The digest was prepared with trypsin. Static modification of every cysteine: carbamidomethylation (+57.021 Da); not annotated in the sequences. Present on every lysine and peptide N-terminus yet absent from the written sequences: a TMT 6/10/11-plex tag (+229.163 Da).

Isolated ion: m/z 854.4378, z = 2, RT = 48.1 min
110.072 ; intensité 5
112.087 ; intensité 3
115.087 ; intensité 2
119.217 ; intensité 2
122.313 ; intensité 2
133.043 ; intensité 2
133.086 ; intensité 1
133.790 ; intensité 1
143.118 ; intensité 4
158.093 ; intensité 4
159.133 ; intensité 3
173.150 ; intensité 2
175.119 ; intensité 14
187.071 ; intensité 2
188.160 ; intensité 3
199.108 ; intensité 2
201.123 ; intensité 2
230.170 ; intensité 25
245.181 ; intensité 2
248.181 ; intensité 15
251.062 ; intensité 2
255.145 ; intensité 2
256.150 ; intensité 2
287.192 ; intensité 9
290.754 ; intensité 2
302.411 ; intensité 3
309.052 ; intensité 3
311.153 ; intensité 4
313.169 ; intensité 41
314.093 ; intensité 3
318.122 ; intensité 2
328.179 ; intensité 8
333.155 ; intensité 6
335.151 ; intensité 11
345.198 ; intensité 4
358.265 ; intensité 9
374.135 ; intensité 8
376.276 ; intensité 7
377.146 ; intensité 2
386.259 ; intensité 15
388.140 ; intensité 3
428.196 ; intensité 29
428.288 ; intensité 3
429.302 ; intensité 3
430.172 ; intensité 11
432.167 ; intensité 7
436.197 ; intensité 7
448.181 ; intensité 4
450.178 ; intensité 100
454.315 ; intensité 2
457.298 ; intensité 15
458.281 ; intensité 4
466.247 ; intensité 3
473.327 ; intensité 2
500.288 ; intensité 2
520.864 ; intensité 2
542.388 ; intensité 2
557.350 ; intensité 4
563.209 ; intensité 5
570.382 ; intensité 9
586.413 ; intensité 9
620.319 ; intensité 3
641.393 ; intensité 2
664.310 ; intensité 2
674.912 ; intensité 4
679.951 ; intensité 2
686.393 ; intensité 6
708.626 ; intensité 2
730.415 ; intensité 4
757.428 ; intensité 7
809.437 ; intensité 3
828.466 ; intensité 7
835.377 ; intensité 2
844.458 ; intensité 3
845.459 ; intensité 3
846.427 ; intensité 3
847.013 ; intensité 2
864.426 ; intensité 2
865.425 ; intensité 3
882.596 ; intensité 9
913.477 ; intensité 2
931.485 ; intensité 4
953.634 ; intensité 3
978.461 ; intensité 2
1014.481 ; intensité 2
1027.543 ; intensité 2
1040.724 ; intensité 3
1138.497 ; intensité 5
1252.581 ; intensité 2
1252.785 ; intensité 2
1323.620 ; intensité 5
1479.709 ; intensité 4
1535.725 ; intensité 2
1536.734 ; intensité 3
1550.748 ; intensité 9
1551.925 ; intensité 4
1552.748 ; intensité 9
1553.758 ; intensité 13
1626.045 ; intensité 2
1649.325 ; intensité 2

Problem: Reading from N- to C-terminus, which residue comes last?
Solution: Residue: arginine (R).

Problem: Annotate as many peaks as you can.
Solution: 175.119 = y1 +R, 335.151 = y2 +C, 436.197 = y3 +T, 664.310 = y5 +VE, 864.426 = y7 +SI, 978.461 = y8 +N, 1138.497 = y9 +C, 287.192 = b1 +G, 386.259 = b2 +V, 457.298 = b3 +A, 570.382 = b4 +I, 730.415 = b5 +C, 844.458 = b6 +N, 931.485 = b7 +S, 158.093 = y1-NH3, 318.122 = y2-NH3, 913.477 = b7-H2O, 1027.543 = b8-NH3, 358.265 = a2, 429.302 = a3, 542.388 = a4, 112.087 = immonium R-NH3, 133.043 = immonium C(cam), 230.170 = whole tag, 845.459 = b6 M+1

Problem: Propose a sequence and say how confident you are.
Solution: GVAICNSIVETCR [0.99]

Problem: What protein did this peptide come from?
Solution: magnesium chelatase (Synpcc7942_2137, Q31LA2), residues 722 to 734 (other genes whose proteins hold it: 1).

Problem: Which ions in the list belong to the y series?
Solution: y1, y2, y3, y5, y7, y8 and y9.

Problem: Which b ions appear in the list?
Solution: b1, b2, b3, b4, b5, b6 and b7.

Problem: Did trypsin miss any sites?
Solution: Zero missed sites.